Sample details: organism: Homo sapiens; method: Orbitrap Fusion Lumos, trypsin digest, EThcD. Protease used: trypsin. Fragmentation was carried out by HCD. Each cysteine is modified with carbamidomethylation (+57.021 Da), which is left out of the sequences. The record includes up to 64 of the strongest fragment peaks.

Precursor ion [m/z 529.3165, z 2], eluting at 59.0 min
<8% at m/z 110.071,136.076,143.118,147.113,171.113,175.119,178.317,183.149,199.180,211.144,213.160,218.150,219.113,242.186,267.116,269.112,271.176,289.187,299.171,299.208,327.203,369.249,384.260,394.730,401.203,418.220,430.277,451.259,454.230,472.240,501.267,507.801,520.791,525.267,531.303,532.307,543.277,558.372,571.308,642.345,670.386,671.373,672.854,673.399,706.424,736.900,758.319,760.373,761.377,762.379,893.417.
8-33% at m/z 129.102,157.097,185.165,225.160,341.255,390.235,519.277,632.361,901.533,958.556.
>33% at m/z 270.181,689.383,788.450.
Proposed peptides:
- VGLVGLETAAK, 0.99
PTMs: none | Elemental formula: C47H84N12O15 | Precursor error: +0.5 ppm | Backbone bonds with an ion: 10 of 10 | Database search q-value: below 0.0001 | Precursor neutral mass: 1056.618 Da
Explained peaks: 129.102 [a(2)] | 143.118 [int GL-28] | 147.113 [y(1)] | 157.097 [b(2)] | 171.113 [int GL] | 185.165 [int LV-28] | 213.160 [int LV] | 218.150 [y(2)] | 242.186 [a(3)] | 270.181 [b(3)] | 271.176 [y(3)-18] | 289.187 [y(3)] | 327.203 [int GLVG] | 341.255 [a(4)] | 369.249 [b(4)] | 390.235 [y(4)] | 394.730 [y(8)^2] | 401.203 [int GLET] | 501.267 [y(5)-18] | 519.277 [y(5)] | 632.361 [y(6)] | 671.373 [y(7)-18] | 689.383 [y(7)] | 788.450 [y(8)] | 901.533 [y(9)] | 958.556 [y(10)]